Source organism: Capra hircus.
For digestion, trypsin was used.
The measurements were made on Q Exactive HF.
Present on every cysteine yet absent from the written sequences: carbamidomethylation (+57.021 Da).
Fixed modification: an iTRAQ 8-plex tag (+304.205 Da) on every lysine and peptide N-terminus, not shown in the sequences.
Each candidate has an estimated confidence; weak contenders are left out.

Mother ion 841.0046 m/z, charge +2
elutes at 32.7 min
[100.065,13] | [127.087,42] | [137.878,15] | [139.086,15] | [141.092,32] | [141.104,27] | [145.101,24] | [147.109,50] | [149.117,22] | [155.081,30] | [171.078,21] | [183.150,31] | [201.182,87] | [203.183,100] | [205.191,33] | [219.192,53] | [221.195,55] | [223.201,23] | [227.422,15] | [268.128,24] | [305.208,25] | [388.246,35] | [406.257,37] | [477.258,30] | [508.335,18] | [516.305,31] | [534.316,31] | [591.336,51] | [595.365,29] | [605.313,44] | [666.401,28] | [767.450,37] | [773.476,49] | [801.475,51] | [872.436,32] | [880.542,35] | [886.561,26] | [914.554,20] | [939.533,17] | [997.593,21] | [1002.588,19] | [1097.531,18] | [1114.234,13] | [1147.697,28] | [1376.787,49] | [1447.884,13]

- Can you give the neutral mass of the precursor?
  Neutral mass = 2 × (m/z − 1.00728) = 1679.995 Da.

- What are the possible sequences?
    TQGPILTASGK (very strong)

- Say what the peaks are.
  m/z 801.475: b5
m/z 591.336: b3
m/z 773.476: a5
m/z 406.257: b1
m/z 767.450: y5
m/z 880.542: y6
m/z 516.305: b2-H2O
m/z 534.316: b2
m/z 595.365: y3
m/z 666.401: y4
m/z 1147.697: y9
m/z 886.561: a6
m/z 305.208: whole tag
m/z 997.593: b7-H2O
m/z 914.554: b6
m/z 508.335: y2